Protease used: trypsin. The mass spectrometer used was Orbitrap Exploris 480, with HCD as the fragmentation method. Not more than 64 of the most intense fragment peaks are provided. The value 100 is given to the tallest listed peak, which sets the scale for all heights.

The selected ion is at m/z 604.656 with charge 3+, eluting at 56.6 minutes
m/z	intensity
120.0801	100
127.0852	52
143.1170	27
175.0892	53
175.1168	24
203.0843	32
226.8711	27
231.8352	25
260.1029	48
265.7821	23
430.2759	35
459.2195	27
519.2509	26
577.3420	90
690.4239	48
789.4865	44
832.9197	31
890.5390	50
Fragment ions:
  175.1168 y1+ +R
  430.2759 y4+ +AIA
  577.3420 y5+ +F
  690.4239 y6+ +I
  789.4865 y7+ +V
  890.5390 y8+ +T
  203.0843 b2+ +AM
  260.1029 b3+ +G
  175.0892 a2+
  120.0801 Imm-F
Peptide candidates: {"AMGIPSSMFTVIFAIAR": "very high"}
Modified residues: none
Formula: C83H134N20O21S2
Intensity explained: 69%
Backbone bonds with an ion: 8 of 16
Neutral mass: 1810.946 Da
Residues whose order the peaks leave open: A1-M2, I4-F9, A14-A16